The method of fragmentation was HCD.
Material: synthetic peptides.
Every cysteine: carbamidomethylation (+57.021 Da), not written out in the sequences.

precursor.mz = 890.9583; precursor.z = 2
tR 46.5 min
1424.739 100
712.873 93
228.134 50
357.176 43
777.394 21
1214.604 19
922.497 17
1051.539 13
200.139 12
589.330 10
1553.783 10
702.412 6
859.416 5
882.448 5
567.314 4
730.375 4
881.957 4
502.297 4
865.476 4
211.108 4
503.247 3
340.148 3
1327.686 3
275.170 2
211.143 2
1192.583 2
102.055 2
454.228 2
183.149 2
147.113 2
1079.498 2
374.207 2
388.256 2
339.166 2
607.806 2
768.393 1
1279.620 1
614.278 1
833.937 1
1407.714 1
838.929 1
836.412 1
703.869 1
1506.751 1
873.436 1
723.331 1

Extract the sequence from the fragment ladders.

A neutral mass of 1779.902 Da follows from the precursor at m/z 890.9583 with charge 2+.

The y ladder begins at 19.018 (water plus a proton) and is read from the C-terminus:
y1 147.113: +128.095 = K
y2 275.170: +128.057 = Q
y3 388.256: +113.086 = L/I
y4 502.297: +114.041 = N
y5 589.330: +87.033 = S
y6 702.412: +113.082 = L/I
y7 865.476: +163.064 = Y
y8 922.497: +57.021 = G
y9 1051.539: +129.042 = E
y10 1214.604: +163.065 = Y
y11 1327.686: +113.082 = L/I
y12 1424.739: +97.053 = P
y13 1553.783: +129.044 = E
Gap between the last y ion and the whole peptide (MH+): 227.13 = a gap that fits A + R, or L/I + N, or Q + V (order open)

The b-ion series, read from the N-terminus, with a start of 1.007 (one proton):
b2 228.134: +227.127 = a gap that fits A + R, or L/I + N, or Q + V (order open)
b3 357.176: +129.042 = E
b4 454.228: +97.052 = P
b5 567.314: +113.086 = L/I
b6 730.375: +163.061 = Y
b7 859.416: +129.041 = E
b9 1079.498: +220.082 = a gap that fits G + Y (order open)
b10 1192.583: +113.085 = L/I
b11 1279.620: +87.037 = S
b13 1506.751: +227.131 = a gap that fits A + R, or L/I + N, or Q + V (order open)
MH+ less water exceeds the last b ion by 256.15, corresponding to a gap that fits K + Q (order open)

The steps fix <gap 227.127>EPLYEGYLSNLQK, where a mass stands for residues that they leave open. Read L as L or I.

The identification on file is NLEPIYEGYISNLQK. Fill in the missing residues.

Gap 227.127 -> NL (227.127)
Its calculated mass is 1779.904 Da, and the precursor gives 1779.902.

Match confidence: very strong
Matched peaks:
1424.739	y(12)
712.873	y(12)^2
228.134	b(2)
357.176	b(3)
777.394	y(13)^2
1214.604	y(10)
922.497	y(8)
1051.539	y(9)
200.139	a(2)
589.330	y(5)
1553.783	y(13)
702.412	y(6)
859.416	b(7)
882.448	parent-NH3^2
567.314	b(5)
730.375	b(6)
881.957	parent-H2O^2
502.297	y(4)
865.476	y(7)
211.108	b(2)-NH3
503.247	int(EPIY)
340.148	b(3)-NH3
1327.686	y(11)
275.170	y(2)
211.143	int(PI)
1192.583	b(10)
102.055	imm. E
454.228	b(4)
183.149	int(PI-CO)
147.113	y(1)
1079.498	b(9)
374.207	int(PIY)
388.256	y(3)
339.166	b(3)-H2O
607.806	y(10)^2
768.393	y(13)-H2O^2
1279.620	b(11)
833.937	y(14)^2
1407.714	y(12)-NH3
703.869	y(12)-H2O^2
1506.751	b(13)
723.331	int(PIYEGY)